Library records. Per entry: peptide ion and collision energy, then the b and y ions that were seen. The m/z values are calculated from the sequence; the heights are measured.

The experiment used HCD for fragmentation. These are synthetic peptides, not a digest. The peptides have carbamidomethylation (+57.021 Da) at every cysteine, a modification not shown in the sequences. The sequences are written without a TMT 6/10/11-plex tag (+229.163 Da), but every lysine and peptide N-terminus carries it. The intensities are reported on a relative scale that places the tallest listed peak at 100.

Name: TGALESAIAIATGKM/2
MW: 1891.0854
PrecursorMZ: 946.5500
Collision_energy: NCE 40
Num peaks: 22
331.2179 37 b1
388.2393 43 b2
459.2765 100 b3
507.3162 22 y2
564.3377 47 y3
572.3605 57 b4
665.3854 50 y4
701.4031 72 b5
736.4225 57 y5
788.4351 65 b6
849.5065 26 y6
859.4723 83 b7
872.0245 5 b14 2+
920.5436 34 y7
972.5563 51 b8
1033.6277 13 y8
1043.5934 57 b9
1104.6648 5 y9
1156.6775 16 b10
1191.6969 9 y10
1227.7146 6 b11
1320.7395 4 y11

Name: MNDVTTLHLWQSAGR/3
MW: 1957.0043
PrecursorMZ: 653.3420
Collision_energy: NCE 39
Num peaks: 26
159.0894 6 imm W
175.1190 19 y1
232.1404 2 y2
303.1775 4 y3
352.6774 1 y6 2+
361.2107 8 b1
390.2096 16 y4
475.2536 7 b2
477.7488 12 y8 2+
518.2681 27 y5
571.2973 16 b8 2+
590.2806 82 b3
627.8394 6 b9 2+
635.3386 3 y11 2+
689.3490 30 b4
704.3475 100 y6
790.3967 25 b5
799.4077 2 y14 2+
817.4315 72 y7
891.4443 52 b6
892.4536 17 b14 2+
954.4904 35 y8
1004.5284 30 b7
1067.5745 5 y9
1168.6222 4 y10
1269.6698 4 y11

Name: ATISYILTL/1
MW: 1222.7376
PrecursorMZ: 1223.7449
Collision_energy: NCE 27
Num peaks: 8
301.2073 6 b1
402.2550 12 b2
515.3391 28 b3
602.3711 27 b4
765.4344 55 b5
878.5185 100 b6
991.6025 77 b7
1092.6503 41 b8

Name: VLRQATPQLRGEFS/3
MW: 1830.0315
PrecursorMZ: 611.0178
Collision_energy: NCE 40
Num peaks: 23
106.0499 19 y1
253.1183 38 y2
298.1454 5 y5 2+
299.7155 74 b3 2+
329.2386 71 b1
363.7448 16 b4 2+
399.2634 16 b5 2+
442.3227 53 b2
449.7872 47 b6 2+
467.2431 12 y8 2+
498.3136 11 b7 2+
562.3429 91 b8 2+
595.2834 12 y5
598.4238 31 b3
618.8849 33 b9 2+
708.3675 18 y6
751.9073 7 y13 2+
836.4261 14 y7
898.5671 7 b6
933.4789 100 y8
1034.5265 13 y9
1105.5636 11 y10
1233.6222 11 y11

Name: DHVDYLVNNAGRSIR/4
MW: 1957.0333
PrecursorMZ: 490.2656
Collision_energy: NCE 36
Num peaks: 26
175.1190 36 y1
241.6317 38 b2 2+
288.2030 4 y2
291.1659 5 b3 2+
330.2010 5 y6 2+
345.1971 44 b1
348.6794 84 b4 2+
375.2350 7 y3
387.2225 6 y7 2+
430.2110 13 b5 2+
444.2439 21 y8 2+
482.2561 100 b2
486.7531 4 b6 2+
493.7781 50 y9 2+
536.2872 1 b7 2+
538.6218 2 y14 3+
550.3202 37 y10 2+
581.3245 4 b3
588.3576 3 y5
631.8518 44 y11 2+
659.3947 2 y6
689.3653 43 y12 2+
696.3514 13 b4
738.8995 7 y13 2+
859.4147 4 b5
887.4806 1 y8

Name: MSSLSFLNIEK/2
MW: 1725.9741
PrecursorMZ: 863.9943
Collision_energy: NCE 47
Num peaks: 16
361.2107 96 b1
376.2757 78 y1
448.2427 74 b2
505.3183 31 y2
535.2748 100 b3
618.4024 12 y3
648.3588 48 b4
732.4453 12 y4
735.3909 68 b5
845.5294 6 y5
882.4592 20 b6
992.5978 3 y6
995.5433 10 b7
1079.6299 2 y7
1109.5863 11 b8
1222.6703 1 b9

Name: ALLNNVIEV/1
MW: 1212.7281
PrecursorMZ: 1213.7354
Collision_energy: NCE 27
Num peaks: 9
301.2073 10 b1
414.2914 23 b2
527.3754 33 b3
641.4184 24 b4
755.4613 45 b5
854.5297 100 b6
913.5353 2 y8
967.6138 83 b7
1096.6564 60 b8

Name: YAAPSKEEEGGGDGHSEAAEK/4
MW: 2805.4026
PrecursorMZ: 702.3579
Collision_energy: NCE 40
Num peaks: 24
376.2757 91 y1
393.2336 33 b1
464.2707 37 b2
505.3183 50 y2
535.3077 49 b3
538.8289 13 b6 2+
576.3555 60 y3
603.3502 25 b7 2+
647.3926 71 y4
648.6548 9 b15 3+
672.3231 11 y12 2+
677.6655 11 b16 3+
719.3926 9 b5
720.6797 6 b17 3+
732.3928 29 b9 2+
760.9035 15 b10 2+
776.4351 40 y5
789.4142 13 b11 2+
817.9249 12 b12 2+
863.4672 72 y6
875.4384 92 b13 2+
903.9492 100 b14 2+
1057.5476 4 y8
1343.6389 6 y12

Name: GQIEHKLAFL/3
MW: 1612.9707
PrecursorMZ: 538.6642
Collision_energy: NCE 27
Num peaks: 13
279.1703 57 y2
397.7216 100 b5 2+
415.2502 43 b2
463.2915 14 y4
479.3078 36 y6 2+
528.3343 43 b3
576.3505 93 b6 2+
632.8925 21 b7 2+
657.3769 86 b4
668.4111 57 b8 2+
741.9453 7 b9 2+
820.5494 29 y5
957.6083 7 y6

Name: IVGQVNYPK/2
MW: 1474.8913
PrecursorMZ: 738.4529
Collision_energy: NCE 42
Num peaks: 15
343.2543 94 b1
376.2757 26 y1
442.3227 27 b2
473.3285 100 y2
499.3441 18 b3
627.4027 32 b4
636.3918 11 y3
726.4711 12 b5
750.4348 9 y4
840.5141 19 b6
849.5032 4 y5
977.5618 1 y6
1003.5774 5 b7
1034.5833 3 y7
1133.6516 2 y8

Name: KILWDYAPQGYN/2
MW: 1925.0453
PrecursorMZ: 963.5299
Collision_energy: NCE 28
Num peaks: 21
133.0608 3 y1
296.1241 3 y2
353.1456 1 y3
481.2041 2 y4
578.2569 100 y5
587.4281 6 b1
639.3865 12 b6 2+
649.2940 11 y6
674.9051 51 b7 2+
700.5121 5 b2
723.4315 7 b8 2+
787.4608 29 b9 2+
812.3574 3 y7
813.5963 8 b3
815.9715 37 b10 2+
897.5032 27 b11 2+
999.6755 5 b4
1114.7025 14 b5
1277.7659 13 b6
1348.8030 51 b7
1573.9143 1 b9